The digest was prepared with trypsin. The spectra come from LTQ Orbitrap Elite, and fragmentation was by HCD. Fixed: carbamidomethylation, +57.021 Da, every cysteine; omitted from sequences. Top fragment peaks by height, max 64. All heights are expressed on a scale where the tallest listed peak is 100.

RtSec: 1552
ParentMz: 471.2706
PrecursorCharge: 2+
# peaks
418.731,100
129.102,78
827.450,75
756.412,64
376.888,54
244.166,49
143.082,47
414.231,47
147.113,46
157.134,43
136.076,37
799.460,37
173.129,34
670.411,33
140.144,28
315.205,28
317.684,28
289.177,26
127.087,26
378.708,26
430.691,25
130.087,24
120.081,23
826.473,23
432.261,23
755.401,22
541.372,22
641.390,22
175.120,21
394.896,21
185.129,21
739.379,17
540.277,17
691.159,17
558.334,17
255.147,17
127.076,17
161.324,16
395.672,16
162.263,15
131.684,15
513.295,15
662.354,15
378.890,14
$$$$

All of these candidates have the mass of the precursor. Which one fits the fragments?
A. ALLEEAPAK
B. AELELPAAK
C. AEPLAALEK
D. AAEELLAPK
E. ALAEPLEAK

It's D: AAEELLAPK.

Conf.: 99%
Assigned peaks: y1-H2O 129.102 | y2 244.166 | b2 143.082 | y1 147.113 | y7 799.460 | y6 670.411 | y3 315.205 | y1-NH3 130.087 | y5 541.372